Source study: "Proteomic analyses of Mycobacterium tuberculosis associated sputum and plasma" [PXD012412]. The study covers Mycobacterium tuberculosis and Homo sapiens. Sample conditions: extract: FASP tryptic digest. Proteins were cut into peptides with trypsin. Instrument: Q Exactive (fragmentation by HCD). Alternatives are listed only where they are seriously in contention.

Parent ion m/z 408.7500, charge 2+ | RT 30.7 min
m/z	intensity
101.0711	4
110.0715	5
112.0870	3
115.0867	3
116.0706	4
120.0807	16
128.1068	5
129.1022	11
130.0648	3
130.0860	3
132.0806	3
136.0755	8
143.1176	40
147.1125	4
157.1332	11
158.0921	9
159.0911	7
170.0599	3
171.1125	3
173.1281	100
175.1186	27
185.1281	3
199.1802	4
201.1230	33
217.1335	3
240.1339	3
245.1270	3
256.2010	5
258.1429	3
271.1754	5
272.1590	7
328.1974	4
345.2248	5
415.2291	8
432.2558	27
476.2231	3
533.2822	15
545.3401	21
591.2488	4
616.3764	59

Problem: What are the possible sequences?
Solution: SLAISGLR (prob. 99%)

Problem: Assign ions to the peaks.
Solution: a2 at 173.1281, y6 at 616.3764, internal GL-CO at 143.1176, b2 at 201.1230, y1 at 175.1186, y4 at 432.2558, y5 at 545.3401, internal LA-CO at 157.1332, y1-NH3 at 158.0921, y4-NH3 at 415.2291, b3 at 272.1590, y2-NH3 at 271.1754, y3 at 345.2248, y3-NH3 at 328.1974, internal LA at 185.1281, R-NH3 immonium at 112.0870, internal ISG at 258.1429, internal ISG-H2O at 240.1339, internal GL at 171.1125

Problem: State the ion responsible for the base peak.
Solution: You are looking at a2 at m/z 173.1281, which corresponds to the first 2 residues (SL), charge 1+, minus CO.